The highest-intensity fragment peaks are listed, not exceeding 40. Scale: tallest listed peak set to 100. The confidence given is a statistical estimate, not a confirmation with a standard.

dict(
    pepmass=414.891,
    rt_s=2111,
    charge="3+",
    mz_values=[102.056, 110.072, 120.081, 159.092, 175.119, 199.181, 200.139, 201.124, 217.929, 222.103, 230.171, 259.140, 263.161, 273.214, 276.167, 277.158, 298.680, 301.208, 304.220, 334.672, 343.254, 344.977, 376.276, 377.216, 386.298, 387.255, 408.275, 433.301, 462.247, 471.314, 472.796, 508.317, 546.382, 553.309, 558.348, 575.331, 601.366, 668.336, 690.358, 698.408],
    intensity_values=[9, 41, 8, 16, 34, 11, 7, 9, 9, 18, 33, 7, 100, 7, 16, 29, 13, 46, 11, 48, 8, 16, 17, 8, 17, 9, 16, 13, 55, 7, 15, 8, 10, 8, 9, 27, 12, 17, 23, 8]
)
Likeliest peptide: [+229.1629]-WHDIWTR
ID confidence: 99%
Could also be: n/a
Mods: a TMT 6/10/11-plex tag on the N-terminus
Formula: C56[13C]4H84N15[15N]O13
Intensity explained: 46%
Backbone bonds with an ion: 5 of 6
Taxon: Rattus norvegicus
Precursor neutral mass: 1241.651 Da
Ion assignments:
imm(H): 110.072
imm(W): 159.092
y1: 175.119
intact tag: 230.171
y2-17: 259.140
y2: 276.167
b2(2+): 277.158
b3(2+): 334.672
y3: 462.247
b2: 553.309
y4: 575.331
b3: 668.336
y5: 690.358

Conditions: Sample: Rattus norvegicus. Conditions of this sample: material: adenohypophysis; multiplexed conditions: negative control and GnRH (gonadorelin) treated. Proteins were proteolysed with trypsin. Spectra were acquired by HCD fragmentation; the instrument was Q Exactive HF.